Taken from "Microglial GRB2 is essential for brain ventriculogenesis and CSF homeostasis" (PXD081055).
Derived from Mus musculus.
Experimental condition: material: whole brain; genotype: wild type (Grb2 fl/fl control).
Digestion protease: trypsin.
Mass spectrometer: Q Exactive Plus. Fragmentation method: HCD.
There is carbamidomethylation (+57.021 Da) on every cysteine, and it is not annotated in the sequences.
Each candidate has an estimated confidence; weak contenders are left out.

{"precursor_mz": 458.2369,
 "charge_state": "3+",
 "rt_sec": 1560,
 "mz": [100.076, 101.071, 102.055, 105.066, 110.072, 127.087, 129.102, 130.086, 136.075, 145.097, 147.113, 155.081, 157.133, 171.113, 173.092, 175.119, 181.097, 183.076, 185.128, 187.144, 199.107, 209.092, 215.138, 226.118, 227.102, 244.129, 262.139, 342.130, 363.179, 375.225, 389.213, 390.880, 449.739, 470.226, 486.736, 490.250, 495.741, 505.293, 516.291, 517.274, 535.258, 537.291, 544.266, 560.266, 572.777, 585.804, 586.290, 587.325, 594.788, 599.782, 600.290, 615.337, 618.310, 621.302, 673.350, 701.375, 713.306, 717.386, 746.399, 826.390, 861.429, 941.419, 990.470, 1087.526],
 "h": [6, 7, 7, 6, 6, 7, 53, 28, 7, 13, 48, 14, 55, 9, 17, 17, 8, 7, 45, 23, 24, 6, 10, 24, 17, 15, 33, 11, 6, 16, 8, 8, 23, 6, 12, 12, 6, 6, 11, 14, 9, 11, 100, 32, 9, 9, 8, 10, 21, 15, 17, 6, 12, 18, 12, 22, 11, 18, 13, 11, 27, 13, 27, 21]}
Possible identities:
- LATPEDKQDIDK, very strong
Calculated monoisotopic mass: 1371.6882 Da
Mass error: +0.5 ppm
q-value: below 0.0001
Taxon: Mus musculus
Ions assigned: 101.071 [immonium Q]; 102.055 [immonium E]; 129.102 [y1-H2O]; 130.086 [y1-NH3]; 145.097 [int AT-CO]; 147.113 [y1]; 155.081 [int AT-H2O]; 157.133 [a2]; 171.113 [int TP-CO]; 173.092 [int AT]; 181.097 [int TP-H2O]; 185.128 [b2]; 199.107 [int TP]; 209.092 [int PE-H2O]; 227.102 [int PE]; 244.129 [y2-H2O]; 262.139 [y2]; 342.130 [int PED]; 363.179 [y9+++]; 375.225 [y3]; 470.226 [int PEDK]; 486.736 [y8-H2O++]; 490.250 [y4]; 495.741 [y8++]; 535.258 [y9-H2O++]; 544.266 [y9++]; 594.788 [y10++]; 618.310 [y5]; 621.302 [y11-H2O++]; 713.306 [int PEDKQD]; 746.399 [y6]; 861.429 [y7]; 990.470 [y8]; 1087.526 [y9]